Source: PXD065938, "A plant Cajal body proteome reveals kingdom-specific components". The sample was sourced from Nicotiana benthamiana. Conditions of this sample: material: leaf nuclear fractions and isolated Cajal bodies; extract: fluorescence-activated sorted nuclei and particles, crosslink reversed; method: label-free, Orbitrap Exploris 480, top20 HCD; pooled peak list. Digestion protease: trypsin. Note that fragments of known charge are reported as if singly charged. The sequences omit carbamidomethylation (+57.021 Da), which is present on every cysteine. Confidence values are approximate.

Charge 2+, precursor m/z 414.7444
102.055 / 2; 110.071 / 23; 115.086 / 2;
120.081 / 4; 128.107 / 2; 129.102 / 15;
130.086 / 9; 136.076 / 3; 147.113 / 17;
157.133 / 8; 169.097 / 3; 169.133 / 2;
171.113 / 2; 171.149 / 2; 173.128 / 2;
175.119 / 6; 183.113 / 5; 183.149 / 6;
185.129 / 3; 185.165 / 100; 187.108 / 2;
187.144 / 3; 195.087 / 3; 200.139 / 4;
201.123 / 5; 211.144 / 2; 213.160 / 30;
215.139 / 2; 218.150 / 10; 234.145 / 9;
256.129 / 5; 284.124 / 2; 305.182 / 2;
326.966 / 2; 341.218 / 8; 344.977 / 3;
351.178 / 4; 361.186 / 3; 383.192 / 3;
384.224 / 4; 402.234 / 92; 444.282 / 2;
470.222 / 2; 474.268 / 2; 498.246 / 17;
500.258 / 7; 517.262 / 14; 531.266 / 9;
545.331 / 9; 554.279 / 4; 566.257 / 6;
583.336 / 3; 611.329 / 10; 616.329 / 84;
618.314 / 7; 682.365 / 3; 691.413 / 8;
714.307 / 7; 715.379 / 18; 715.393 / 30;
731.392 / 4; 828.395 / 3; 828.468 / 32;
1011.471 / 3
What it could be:
#1 LVVDPASK | 99%
Formula: C37H65N9O12 | Calculated monoisotopic mass: 827.4753 Da | Bond coverage: 7 of 7 | Residues the ladder does not order: none
Peaks accounted for:
y1-H2O+ 129.102
y1-NH3+ 130.086
y1+ 147.113
int(PA) 169.097
a2+ 185.165
b2+ 213.160
y2+ 234.145
int(PAS) 256.129
int(DPA) 284.124
y3+ 305.182
int(VDPA) 383.192
y4-H2O+ 384.224
y4+ 402.234
y5+ 517.262
y6+ 616.329
y7+ 715.393